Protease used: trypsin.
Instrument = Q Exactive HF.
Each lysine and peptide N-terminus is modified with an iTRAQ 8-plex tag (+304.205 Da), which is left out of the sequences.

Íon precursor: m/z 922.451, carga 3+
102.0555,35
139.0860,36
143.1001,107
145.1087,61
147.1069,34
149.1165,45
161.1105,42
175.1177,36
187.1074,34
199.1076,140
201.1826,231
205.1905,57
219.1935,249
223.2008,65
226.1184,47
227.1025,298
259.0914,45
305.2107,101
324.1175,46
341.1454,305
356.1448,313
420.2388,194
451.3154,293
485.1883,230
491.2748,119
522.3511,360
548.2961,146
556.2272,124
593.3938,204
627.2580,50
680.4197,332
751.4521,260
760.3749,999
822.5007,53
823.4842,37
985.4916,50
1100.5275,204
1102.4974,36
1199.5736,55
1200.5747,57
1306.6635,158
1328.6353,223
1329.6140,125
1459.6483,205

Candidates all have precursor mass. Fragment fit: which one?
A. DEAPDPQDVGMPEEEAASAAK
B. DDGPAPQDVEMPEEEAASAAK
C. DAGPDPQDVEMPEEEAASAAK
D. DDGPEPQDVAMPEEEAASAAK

It is C, DAGPDPQDVEMPEEEAASAAK. The counts of b and y ions that match are 10 for A, 14 for B, 16 for C and 10 for D.

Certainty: near certain, 99%
Labelled peaks: imm(E) (102.06), internal PE-CO (199.11), internal PQ (226.12), internal PE (227.10), internal EE (259.09), cleaved tag (305.21), internal DPQ (341.15), internal PEE (356.14), b1 (420.24), y1 (451.32), internal PEEE (485.19), b2 (491.27), y2 (522.35), b3 (548.30), y3 (593.39), internal PEEEAA (627.26), y4 (680.42), y5 (751.45), b5 (760.37), y6 (822.50), b7 (985.49), b8 (1100.53), b9 (1199.57), b9 13C (1200.57), y10 (1306.66), b10 (1328.64), b11 (1459.65)